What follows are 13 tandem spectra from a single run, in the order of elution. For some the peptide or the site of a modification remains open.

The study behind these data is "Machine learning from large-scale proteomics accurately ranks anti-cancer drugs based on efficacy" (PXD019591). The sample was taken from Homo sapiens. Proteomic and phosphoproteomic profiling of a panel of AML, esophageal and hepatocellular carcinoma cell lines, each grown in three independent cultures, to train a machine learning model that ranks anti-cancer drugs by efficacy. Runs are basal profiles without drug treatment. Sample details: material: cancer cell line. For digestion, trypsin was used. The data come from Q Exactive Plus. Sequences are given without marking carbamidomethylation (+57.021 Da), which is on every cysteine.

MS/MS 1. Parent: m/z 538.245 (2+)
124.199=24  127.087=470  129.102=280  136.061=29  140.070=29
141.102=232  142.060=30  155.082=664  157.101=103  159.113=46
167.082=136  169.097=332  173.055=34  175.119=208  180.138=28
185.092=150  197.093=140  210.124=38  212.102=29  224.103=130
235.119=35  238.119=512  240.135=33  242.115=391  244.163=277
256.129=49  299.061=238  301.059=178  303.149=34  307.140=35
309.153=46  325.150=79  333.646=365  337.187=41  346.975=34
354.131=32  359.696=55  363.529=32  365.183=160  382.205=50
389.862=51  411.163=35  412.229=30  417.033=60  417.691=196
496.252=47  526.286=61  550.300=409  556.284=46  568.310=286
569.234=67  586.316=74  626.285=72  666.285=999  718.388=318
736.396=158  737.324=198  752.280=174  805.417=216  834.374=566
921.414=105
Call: GPSPAPASS[+79.9663]PK - 0.98
Peak assignments:
124.199=24(none)  127.087=470(a2)  129.102=280(y1-H2O)  136.061=29(none)  140.070=29(none)
141.102=232(internal-PA-CO)  142.060=30(none)  155.082=664(b2)  157.101=103(none)  159.113=46(none)
167.082=136(internal-PS-H2O)  169.097=332(internal-PA)  173.055=34(none)  175.119=208(none)  180.138=28(none)
185.092=150(internal-PS)  197.093=140(none)  210.124=38(none)  212.102=29(none)  224.103=130(b3-H2O)
235.119=35(none)  238.119=512(internal-SPA-H2O)  240.135=33(internal-APA)  242.115=391(b3)  244.163=277(y2)
256.129=49(internal-SPA)  299.061=238(none)  301.059=178(none)  303.149=34(none)  307.140=35(none)
309.153=46(none)  325.150=79(none)  333.646=365(y6++)  337.187=41(internal-PAPA)  346.975=34(none)
354.131=32(none)  359.696=55(none)  363.529=32(none)  365.183=160(none)  382.205=50(none)
389.862=51(none)  411.163=35(y3)  412.229=30(none)  417.033=60(none)  417.691=196(y8++)
496.252=47(none)  526.286=61(none)  550.300=409(none)  556.284=46(none)  568.310=286(y6-H3PO4)
569.234=67(y5)  586.316=74(none)  626.285=72(none)  666.285=999(y6)  718.388=318(none)
736.396=158(y8-H3PO4)  737.324=198(y7)  752.280=174(none)  805.417=216(none)  834.374=566(y8)
921.414=105(y9)

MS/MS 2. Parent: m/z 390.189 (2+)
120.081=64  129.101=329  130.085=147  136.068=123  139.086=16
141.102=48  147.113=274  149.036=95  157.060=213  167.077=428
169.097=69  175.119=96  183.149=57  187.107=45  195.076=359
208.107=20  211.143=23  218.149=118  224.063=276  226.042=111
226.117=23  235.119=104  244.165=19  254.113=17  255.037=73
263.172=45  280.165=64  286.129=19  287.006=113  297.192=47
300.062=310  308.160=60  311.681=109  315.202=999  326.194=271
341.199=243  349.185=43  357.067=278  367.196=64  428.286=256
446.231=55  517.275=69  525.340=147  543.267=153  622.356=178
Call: SS[+79.9663]PLPAK - 0.75; or S[+79.9663]SPLPAK - 0.20
Localization is not certain.
Peak assignments (first sequence):
120.081=64(none)  129.101=329(y1-H2O)  130.085=147(y1-NH3)  136.068=123(none)  139.086=16(none)
141.102=48(none)  147.113=274(y1)  149.036=95(none)  157.060=213(b2-H3PO4)  167.077=428(none)
169.097=69(none)  175.119=96(none)  183.149=57(none)  187.107=45(none)  195.076=359(none)
208.107=20(none)  211.143=23(none)  218.149=118(y2)  224.063=276(none)  226.042=111(none)
226.117=23(none)  235.119=104(none)  244.165=19(none)  254.113=17(b3-H3PO4)  255.037=73(b2)
263.172=45(y5++)  280.165=64(none)  286.129=19(none)  287.006=113(none)  297.192=47(y3-H2O)
300.062=310(none)  308.160=60(none)  311.681=109(none)  315.202=999(y3)  326.194=271(none)
341.199=243(precursor-H3PO4++)  349.185=43(none)  357.067=278(none)  367.196=64(b4-H3PO4)  428.286=256(y4)
446.231=55(none)  517.275=69(none)  525.340=147(y5)  543.267=153(none)  622.356=178(none)

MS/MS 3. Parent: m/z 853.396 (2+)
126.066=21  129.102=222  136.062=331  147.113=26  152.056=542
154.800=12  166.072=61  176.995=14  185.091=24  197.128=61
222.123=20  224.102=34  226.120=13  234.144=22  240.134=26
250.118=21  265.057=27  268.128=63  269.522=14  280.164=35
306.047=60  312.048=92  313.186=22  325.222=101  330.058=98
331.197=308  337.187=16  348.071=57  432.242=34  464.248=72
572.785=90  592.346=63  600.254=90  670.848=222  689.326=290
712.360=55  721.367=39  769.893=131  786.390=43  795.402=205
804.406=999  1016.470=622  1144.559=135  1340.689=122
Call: S[+79.9663]PTPVKPTEPCTPSK - 0.95
Peak assignments:
126.066=21(none)  129.102=222(y1-H2O)  136.062=331(none)  147.113=26(y1)  152.056=542(none)
154.800=12(none)  166.072=61(none)  176.995=14(none)  185.091=24(internal-PS)  197.128=61(internal-PV)
222.123=20(none)  224.102=34(none)  226.120=13(none)  234.144=22(y2)  240.134=26(none)
250.118=21(none)  265.057=27(b2)  268.128=63(b3-H3PO4)  269.522=14(none)  280.164=35(none)
306.047=60(none)  312.048=92(none)  313.186=22(y3-H2O)  325.222=101(internal-PVK)  330.058=98(none)
331.197=308(y3)  337.187=16(none)  348.071=57(none)  432.242=34(y4)  464.248=72(b5-H3PO4)
572.785=90(y10++)  592.346=63(b6-H3PO4)  600.254=90(none)  670.848=222(y12++)  689.326=290(y6)
712.360=55(y13-H2O++)  721.367=39(y13++)  769.893=131(y14++)  786.390=43(none)  795.402=205(none)
804.406=999(precursor-H3PO4++)  1016.470=622(y9)  1144.559=135(y10)  1340.689=122(y12)

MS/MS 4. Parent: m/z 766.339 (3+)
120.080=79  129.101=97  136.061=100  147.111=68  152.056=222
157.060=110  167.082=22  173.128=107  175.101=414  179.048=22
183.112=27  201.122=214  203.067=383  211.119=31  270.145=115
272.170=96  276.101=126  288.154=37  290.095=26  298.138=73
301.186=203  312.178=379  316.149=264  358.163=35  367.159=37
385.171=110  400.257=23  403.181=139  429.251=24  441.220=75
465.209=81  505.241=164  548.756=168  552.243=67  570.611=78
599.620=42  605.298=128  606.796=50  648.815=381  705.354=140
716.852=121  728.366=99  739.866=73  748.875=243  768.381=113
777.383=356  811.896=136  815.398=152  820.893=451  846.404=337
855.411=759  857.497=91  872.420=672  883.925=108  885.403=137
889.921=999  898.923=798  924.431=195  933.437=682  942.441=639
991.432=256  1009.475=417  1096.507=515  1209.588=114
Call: SDLSSSS[+79.9663]GSLSLSHGSSSLEHR - 0.55; or SDLSSS[+79.9663]SGSLSLSHGSSSLEHR - 0.35; or SDLSSSSGS[+79.9663]LSLSHGSSSLEHR - 0.05
Localization is not certain.
Peak assignments (first sequence):
120.080=79(none)  129.101=97(none)  136.061=100(none)  147.111=68(none)  152.056=222(none)
157.060=110(none)  167.082=22(none)  173.128=107(internal-LS-CO)  175.101=414(none)  179.048=22(none)
183.112=27(internal-LS-H2O)  201.122=214(internal-LS)  203.067=383(b2)  211.119=31(none)  270.145=115(none)
272.170=96(none)  276.101=126(none)  288.154=37(a3)  290.095=26(none)  298.138=73(b3-H2O)
301.186=203(none)  312.178=379(y2)  316.149=264(b3)  358.163=35(none)  367.159=37(none)
385.171=110(b4-H2O)  400.257=23(none)  403.181=139(b4)  429.251=24(none)  441.220=75(y3)
465.209=81(none)  505.241=164(y9++)  548.756=168(y10++)  552.243=67(none)  570.611=78(none)
599.620=42(none)  605.298=128(y11++)  606.796=50(none)  648.815=381(y12++)  705.354=140(y13++)
716.852=121(none)  728.366=99(y6)  739.866=73(y14-H2O++)  748.875=243(y14++)  768.381=113(y15-H2O++)
777.383=356(y15++)  811.896=136(y16-H3PO4++)  815.398=152(y7)  820.893=451(none)  846.404=337(none)
855.411=759(none)  857.497=91(none)  872.420=672(y8)  883.925=108(none)  885.403=137(none)
889.921=999(none)  898.923=798(y18-H3PO4++)  924.431=195(none)  933.437=682(none)  942.441=639(y19-H3PO4++)
991.432=256(y19++)  1009.475=417(y9)  1096.507=515(y10)  1209.588=114(y11)

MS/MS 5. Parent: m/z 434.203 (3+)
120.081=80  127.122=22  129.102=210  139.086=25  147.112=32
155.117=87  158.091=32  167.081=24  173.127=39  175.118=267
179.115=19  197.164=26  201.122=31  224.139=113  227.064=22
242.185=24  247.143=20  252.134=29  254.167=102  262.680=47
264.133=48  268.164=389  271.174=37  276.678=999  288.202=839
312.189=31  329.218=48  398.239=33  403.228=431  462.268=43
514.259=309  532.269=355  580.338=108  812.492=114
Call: KLSCS[+79.9663]LEDLR - 0.98
Peak assignments:
120.081=80(none)  127.122=22(none)  129.102=210(none)  139.086=25(none)  147.112=32(none)
155.117=87(none)  158.091=32(y1-NH3)  167.081=24(none)  173.127=39(internal-LS-CO)  175.118=267(y1)
179.115=19(none)  197.164=26(none)  201.122=31(internal-LS)  224.139=113(none)  227.064=22(none)
242.185=24(b2)  247.143=20(none)  252.134=29(none)  254.167=102(none)  262.680=47(none)
264.133=48(none)  268.164=389(none)  271.174=37(y2-NH3)  276.678=999(none)  288.202=839(y2)
312.189=31(b3-NH3)  329.218=48(b3)  398.239=33(none)  403.228=431(y3)  462.268=43(none)
514.259=309(y4-H2O)  532.269=355(y4)  580.338=108(none)  812.492=114(none)

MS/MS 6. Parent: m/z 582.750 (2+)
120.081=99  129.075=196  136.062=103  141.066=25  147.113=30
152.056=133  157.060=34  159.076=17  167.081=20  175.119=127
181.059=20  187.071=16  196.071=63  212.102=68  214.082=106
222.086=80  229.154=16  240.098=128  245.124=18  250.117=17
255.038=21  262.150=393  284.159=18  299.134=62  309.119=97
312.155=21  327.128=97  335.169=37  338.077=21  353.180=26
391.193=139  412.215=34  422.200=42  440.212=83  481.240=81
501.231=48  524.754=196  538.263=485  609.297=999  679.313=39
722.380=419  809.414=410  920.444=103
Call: SS[+79.9663]TSLAFESR - 0.50; or S[+79.9663]STSLAFESR - 0.45
Localization is not certain.
Peak assignments (first sequence):
120.081=99(Imm-F)  129.075=196(none)  136.062=103(none)  141.066=25(none)  147.113=30(none)
152.056=133(none)  157.060=34(b2-H3PO4)  159.076=17(none)  167.081=20(none)  175.119=127(y1)
181.059=20(none)  187.071=16(none)  196.071=63(none)  212.102=68(none)  214.082=106(none)
222.086=80(none)  229.154=16(none)  240.098=128(none)  245.124=18(y2-NH3)  250.117=17(none)
255.038=21(b2)  262.150=393(y2)  284.159=18(none)  299.134=62(none)  309.119=97(none)
312.155=21(none)  327.128=97(none)  335.169=37(none)  338.077=21(b3-H2O)  353.180=26(y6-NH3++)
391.193=139(y3)  412.215=34(none)  422.200=42(none)  440.212=83(none)  481.240=81(none)
501.231=48(none)  524.754=196(none)  538.263=485(y4)  609.297=999(y5)  679.313=39(none)
722.380=419(y6)  809.414=410(y7)  920.444=103(none)

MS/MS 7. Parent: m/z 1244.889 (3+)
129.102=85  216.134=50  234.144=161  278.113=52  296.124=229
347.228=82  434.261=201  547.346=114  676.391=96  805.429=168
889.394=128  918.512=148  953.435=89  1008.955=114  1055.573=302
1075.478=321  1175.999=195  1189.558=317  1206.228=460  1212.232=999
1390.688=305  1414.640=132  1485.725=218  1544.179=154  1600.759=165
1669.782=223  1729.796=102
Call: S[+79.9663]PEGEQEDRPGLHAYEKEDSDEVHLEELSLSK - 0.90
Peak assignments:
129.102=85(y1-H2O)  216.134=50(y2-H2O)  234.144=161(y2)  278.113=52(none)  296.124=229(b3-H3PO4)
347.228=82(y3)  434.261=201(y4)  547.346=114(y5)  676.391=96(y6)  805.429=168(y7)
889.394=128(b16-H3PO4++)  918.512=148(y8)  953.435=89(b17-H3PO4++)  1008.955=114(none)  1055.573=302(y9)
1075.478=321(b19-H3PO4++)  1175.999=195(none)  1189.558=317(none)  1206.228=460(none)  1212.232=999(precursor-H3PO4+++)
1390.688=305(none)  1414.640=132(b13-H3PO4)  1485.725=218(none)  1544.179=154(none)  1600.759=165(y14)
1669.782=223(none)  1729.796=102(y15)

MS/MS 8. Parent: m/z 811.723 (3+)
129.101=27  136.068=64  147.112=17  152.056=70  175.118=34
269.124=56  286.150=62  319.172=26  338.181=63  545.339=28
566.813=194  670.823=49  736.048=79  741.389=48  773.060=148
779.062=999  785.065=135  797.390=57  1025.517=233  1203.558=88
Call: ERPSSAIYPSDSFRQS[+79.9663]LLGSR - 0.65; or ERPSSAIYPSDS[+79.9663]FRQSLLGSR - 0.25
Localization is not certain.
Peak assignments (first sequence):
129.101=27(none)  136.068=64(none)  147.112=17(none)  152.056=70(none)  175.118=34(y1)
269.124=56(b2-NH3)  286.150=62(b2)  319.172=26(y3)  338.181=63(none)  545.339=28(y5)
566.813=194(y10-H3PO4++)  670.823=49(none)  736.048=79(none)  741.389=48(b7)  773.060=148(none)
779.062=999(precursor-H3PO4+++)  785.065=135(none)  797.390=57(b14++)  1025.517=233(y19-H3PO4++)  1203.558=88(b11)

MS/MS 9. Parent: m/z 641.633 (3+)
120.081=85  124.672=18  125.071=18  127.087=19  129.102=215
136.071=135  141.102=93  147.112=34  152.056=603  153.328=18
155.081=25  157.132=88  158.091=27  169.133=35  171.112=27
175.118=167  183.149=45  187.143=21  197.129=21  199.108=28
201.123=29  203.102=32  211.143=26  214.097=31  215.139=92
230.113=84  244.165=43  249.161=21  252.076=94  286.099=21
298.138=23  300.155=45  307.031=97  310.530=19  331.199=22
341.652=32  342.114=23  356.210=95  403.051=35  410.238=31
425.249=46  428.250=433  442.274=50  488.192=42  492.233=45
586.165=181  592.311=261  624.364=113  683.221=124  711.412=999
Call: RM[+15.9949]S[+79.9663]DPPLSTMPTAPGLR - 0.90
Peak assignments:
120.081=85(none)  124.672=18(none)  125.071=18(none)  127.087=19(none)  129.102=215(none)
136.071=135(none)  141.102=93(none)  147.112=34(none)  152.056=603(none)  153.328=18(none)
155.081=25(none)  157.132=88(none)  158.091=27(y1-NH3)  169.133=35(none)  171.112=27(none)
175.118=167(y1)  183.149=45(none)  187.143=21(none)  197.129=21(none)  199.108=28(none)
201.123=29(none)  203.102=32(none)  211.143=26(none)  214.097=31(none)  215.139=92(none)
230.113=84(none)  244.165=43(none)  249.161=21(none)  252.076=94(none)  286.099=21(none)
298.138=23(none)  300.155=45(none)  307.031=97(none)  310.530=19(none)  331.199=22(none)
341.652=32(b6-H3PO4++)  342.114=23(b5++)  356.210=95(y7++)  403.051=35(none)  410.238=31(none)
425.249=46(y4-NH3)  428.250=433(none)  442.274=50(y4)  488.192=42(b4-H3PO4)  492.233=45(b9-H3PO4++)
586.165=181(b4)  592.311=261(none)  624.364=113(none)  683.221=124(b5)  711.412=999(y7)

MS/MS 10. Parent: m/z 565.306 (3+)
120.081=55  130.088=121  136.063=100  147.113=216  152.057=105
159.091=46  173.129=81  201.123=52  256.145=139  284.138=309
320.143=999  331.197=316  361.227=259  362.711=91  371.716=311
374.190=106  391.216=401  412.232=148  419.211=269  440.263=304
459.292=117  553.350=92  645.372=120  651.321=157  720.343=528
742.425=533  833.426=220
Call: RTS[+79.9663]IISLTPWKPSK - 0.65; or RT[+79.9663]SIISLTPWKPSK - 0.30
Localization is not certain.
Peak assignments (first sequence):
120.081=55(none)  130.088=121(y1-NH3)  136.063=100(none)  147.113=216(y1)  152.057=105(none)
159.091=46(Imm-W)  173.129=81(internal-IS-CO)  201.123=52(internal-IS)  256.145=139(internal-PW-CO)  284.138=309(internal-PW)
320.143=999(none)  331.197=316(y3)  361.227=259(none)  362.711=91(y6-H2O++)  371.716=311(y6++)
374.190=106(none)  391.216=401(none)  412.232=148(internal-PWK)  419.211=269(none)  440.263=304(b4-H3PO4)
459.292=117(y4)  553.350=92(b5-H3PO4)  645.372=120(y5)  651.321=157(b5)  720.343=528(b6-H2O)
742.425=533(y6)  833.426=220(b7-H2O)

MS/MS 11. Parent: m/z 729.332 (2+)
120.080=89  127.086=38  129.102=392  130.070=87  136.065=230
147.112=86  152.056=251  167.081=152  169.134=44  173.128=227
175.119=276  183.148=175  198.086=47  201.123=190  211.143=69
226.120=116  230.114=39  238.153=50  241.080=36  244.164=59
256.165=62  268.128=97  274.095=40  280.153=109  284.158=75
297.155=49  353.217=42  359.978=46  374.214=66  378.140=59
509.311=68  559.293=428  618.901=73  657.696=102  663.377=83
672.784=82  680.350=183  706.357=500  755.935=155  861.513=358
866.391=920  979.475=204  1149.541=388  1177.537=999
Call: IPS[+79.9663]TICFGQGAAR - 0.85; or IPST[+79.9663]ICFGQGAAR - 0.15
Localization is not certain.
Peak assignments (first sequence):
120.080=89(Imm-F)  127.086=38(none)  129.102=392(none)  130.070=87(none)  136.065=230(none)
147.112=86(none)  152.056=251(none)  167.081=152(none)  169.134=44(none)  173.128=227(none)
175.119=276(y1)  183.148=175(a2)  198.086=47(none)  201.123=190(none)  211.143=69(b2)
226.120=116(none)  230.114=39(none)  238.153=50(none)  241.080=36(none)  244.164=59(none)
256.165=62(none)  268.128=97(none)  274.095=40(none)  280.153=109(y6++)  284.158=75(none)
297.155=49(none)  353.217=42(none)  359.978=46(none)  374.214=66(y4)  378.140=59(b3)
509.311=68(none)  559.293=428(y6)  618.901=73(none)  657.696=102(none)  663.377=83(none)
672.784=82(y12++)  680.350=183(precursor-H3PO4++)  706.357=500(y7)  755.935=155(none)  861.513=358(none)
866.391=920(y8)  979.475=204(y9)  1149.541=388(y11-H3PO4)  1177.537=999(none)

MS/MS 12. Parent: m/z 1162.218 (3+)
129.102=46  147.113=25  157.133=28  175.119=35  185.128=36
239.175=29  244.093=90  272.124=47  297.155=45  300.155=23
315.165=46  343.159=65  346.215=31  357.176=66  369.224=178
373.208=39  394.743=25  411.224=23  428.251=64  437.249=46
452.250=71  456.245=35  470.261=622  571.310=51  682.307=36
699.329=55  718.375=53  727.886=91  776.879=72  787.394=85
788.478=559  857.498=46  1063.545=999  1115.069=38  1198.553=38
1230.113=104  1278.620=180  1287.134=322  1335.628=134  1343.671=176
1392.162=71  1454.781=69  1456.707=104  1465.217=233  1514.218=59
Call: IADGVNEINTENM[+15.9949]VSSIEPEKQDS[+79.9663]PPPKPPR - 0.90
Peak assignments:
129.102=46(none)  147.113=25(none)  157.133=28(a2)  175.119=35(y1)  185.128=36(b2)
239.175=29(none)  244.093=90(internal-ADG)  272.124=47(internal-DGV)  297.155=45(none)  300.155=23(b3)
315.165=46(none)  343.159=65(internal-VNE)  346.215=31(y6++)  357.176=66(b4)  369.224=178(y3)
373.208=39(none)  394.743=25(y7++)  411.224=23(none)  428.251=64(a5)  437.249=46(none)
452.250=71(none)  456.245=35(b5)  470.261=622(none)  571.310=51(none)  682.307=36(b7-NH3)
699.329=55(b7)  718.375=53(none)  727.886=91(y13-H3PO4++)  776.879=72(y13++)  787.394=85(none)
788.478=559(y7)  857.498=46(y8-H3PO4)  1063.545=999(none)  1115.069=38(none)  1198.553=38(y10)
1230.113=104(none)  1278.620=180(none)  1287.134=322(none)  1335.628=134(none)  1343.671=176(none)
1392.162=71(none)  1454.781=69(y13-H3PO4)  1456.707=104(none)  1465.217=233(none)  1514.218=59(none)

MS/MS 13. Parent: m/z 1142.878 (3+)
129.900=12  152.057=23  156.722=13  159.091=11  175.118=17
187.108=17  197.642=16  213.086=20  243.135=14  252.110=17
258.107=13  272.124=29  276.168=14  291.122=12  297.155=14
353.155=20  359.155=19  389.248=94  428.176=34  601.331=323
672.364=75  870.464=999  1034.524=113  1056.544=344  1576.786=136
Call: HNTPSLLEAALTQEAST[+79.9663]PDSQVWPTAPDITR - 0.45; or HNTPSLLEAALTQEASTPDS[+79.9663]QVWPTAPDITR - 0.30; or HNTPSLLEAALTQEAS[+79.9663]TPDSQVWPTAPDITR - 0.15
Localization is not certain.
Peak assignments (first sequence):
129.900=12(none)  152.057=23(none)  156.722=13(none)  159.091=11(Imm-W)  175.118=17(y1)
187.108=17(none)  197.642=16(none)  213.086=20(internal-PD)  243.135=14(internal-LE)  252.110=17(b2)
258.107=13(internal-QE)  272.124=29(internal-EAA)  276.168=14(y2)  291.122=12(none)  297.155=14(none)
353.155=20(b3)  359.155=19(internal-TQE)  389.248=94(y3)  428.176=34(internal-PDSQ)  601.331=323(y5)
672.364=75(y6)  870.464=999(y8)  1034.524=113(b10)  1056.544=344(y9)  1576.786=136(b15)